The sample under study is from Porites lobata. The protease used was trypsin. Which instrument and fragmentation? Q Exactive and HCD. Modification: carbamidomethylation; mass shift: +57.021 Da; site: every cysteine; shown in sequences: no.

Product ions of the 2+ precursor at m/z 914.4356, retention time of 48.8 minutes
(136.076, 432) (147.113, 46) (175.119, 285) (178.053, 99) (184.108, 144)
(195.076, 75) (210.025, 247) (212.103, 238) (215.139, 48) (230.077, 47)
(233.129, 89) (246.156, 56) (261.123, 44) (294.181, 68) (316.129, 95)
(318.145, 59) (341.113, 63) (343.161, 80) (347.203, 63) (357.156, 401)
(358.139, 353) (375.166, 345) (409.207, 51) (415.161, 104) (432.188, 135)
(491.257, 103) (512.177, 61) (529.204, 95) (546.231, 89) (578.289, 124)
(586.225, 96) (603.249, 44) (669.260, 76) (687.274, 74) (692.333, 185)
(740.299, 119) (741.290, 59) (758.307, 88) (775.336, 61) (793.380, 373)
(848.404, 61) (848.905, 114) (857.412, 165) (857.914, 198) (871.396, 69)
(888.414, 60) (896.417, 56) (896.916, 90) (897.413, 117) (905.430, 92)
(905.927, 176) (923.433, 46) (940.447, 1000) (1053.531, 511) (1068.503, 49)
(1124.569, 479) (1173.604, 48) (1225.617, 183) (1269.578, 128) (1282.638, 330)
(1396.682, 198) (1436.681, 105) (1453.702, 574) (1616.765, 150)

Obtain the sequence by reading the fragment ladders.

The neutral mass is 1826.857 Da for the 2+ precursor at m/z 914.4356.

y ions in order from the C-terminus, measured from water plus a proton (19.018):
y1 175.119: +156.101 = R
y2 246.156: +71.037 = A
y3 347.203: +101.047 = T
y5 491.257: +144.054 = a mass that would fit G + S
y6 578.289: +87.032 = S
y7 692.333: +114.044 = N
y8 793.380: +101.047 = T
y9 940.447: +147.067 = F
y10 1053.531: +113.084 = L/I
y11 1124.569: +71.038 = A
y12 1225.617: +101.048 = T
y13 1282.638: +57.021 = G
y14 1396.682: +114.044 = N
y15 1453.702: +57.020 = G
y16 1616.765: +163.063 = Y
What remains between the final y ion and the whole peptide (MH+)? 211.10 = a mass that would fit N + P

b ladder as read from the N-terminus, with a proton (1.007) as the base:
b2 212.103: +211.096 = a mass that would fit N + P
b3 375.166: +163.063 = Y
b4 432.188: +57.022 = G
b5 546.231: +114.043 = N
b6 603.249: +57.018 = G
b8 775.336: +172.087 = a mass that would fit A + T
b9 888.414: +113.078 = L/I

What the steps support is <211.096>YGNGTALFTNS<144.054>TAR; they leave the rest open. I and L are not distinguished.

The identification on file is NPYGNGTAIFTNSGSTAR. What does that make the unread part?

211.096 = NP (calculated 211.096)
144.054 = GS (calculated 144.053)
The peptide's calculated mass is 1826.855 Da.

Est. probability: 0.99
Marked peaks: 136.076 immonium Y, 175.119 y1, 184.108 a2, 195.076 b2-17, 212.103 b2, 233.129 internal PY-28, 246.156 y2, 261.123 internal PY, 318.145 internal PYG, 347.203 y3, 357.156 b3-18, 358.139 b3-17, 375.166 b3, 415.161 b4-17, 432.188 b4, 491.257 y5, 529.204 b5-17, 546.231 b5, 578.289 y6, 586.225 b6-17, 603.249 b6, 687.274 b7-17, 692.333 y7, 758.307 b8-17, 775.336 b8, 793.380 y8, 848.404 y17-18^2+, 848.905 y17-17^2+, 857.412 y17^2+, 857.914 y17^2+ isotope, 871.396 b9-17, 888.414 b9, 905.430 precursor-18^2+, 905.927 precursor-17^2+, 940.447 y9, 1053.531 y10, 1124.569 y11, 1225.617 y12, 1282.638 y13, 1396.682 y14, 1436.681 y15-17, 1453.702 y15, 1616.765 y16